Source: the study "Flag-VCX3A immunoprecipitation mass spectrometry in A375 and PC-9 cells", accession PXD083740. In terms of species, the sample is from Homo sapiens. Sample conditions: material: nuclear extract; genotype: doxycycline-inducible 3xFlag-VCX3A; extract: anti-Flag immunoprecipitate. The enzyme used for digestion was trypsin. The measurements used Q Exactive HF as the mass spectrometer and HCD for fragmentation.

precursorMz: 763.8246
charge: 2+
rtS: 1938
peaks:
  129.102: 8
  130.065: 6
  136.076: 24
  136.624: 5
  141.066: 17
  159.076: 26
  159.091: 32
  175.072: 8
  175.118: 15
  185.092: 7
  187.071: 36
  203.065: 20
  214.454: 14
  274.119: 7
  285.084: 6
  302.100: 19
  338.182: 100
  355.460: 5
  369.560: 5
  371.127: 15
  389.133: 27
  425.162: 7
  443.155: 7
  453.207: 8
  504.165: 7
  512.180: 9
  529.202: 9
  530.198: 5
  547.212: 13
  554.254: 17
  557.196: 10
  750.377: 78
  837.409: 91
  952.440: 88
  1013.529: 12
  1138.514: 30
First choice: GEDSWDSPVTDYR [near certain]
Theoretical neutral mass: 1525.6321 Da
Precursor mass error: +1.7 ppm
Intensity explained: 81%
Bond coverage: 10 of 12
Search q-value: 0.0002
From protein: Ankyrin repeat domain-containing protein 11 (ANKRD11, Q6UB99)
Protein positions: 854-866
Measured neutral mass: 1525.635 Da
Peaks accounted for:
ion	m/z
imm(Y)	136.08
a2	159.08
imm(W)	159.09
internal DS-CO	175.07
y1	175.12
internal SP	185.09
b2	187.07
internal DS	203.07
internal SW	274.12
b3	302.10
y2	338.18
b4	389.13
y3	453.21
y4	554.25
b5-H2O	557.20
y6	750.38
y7	837.41
y8	952.44
y9	1138.51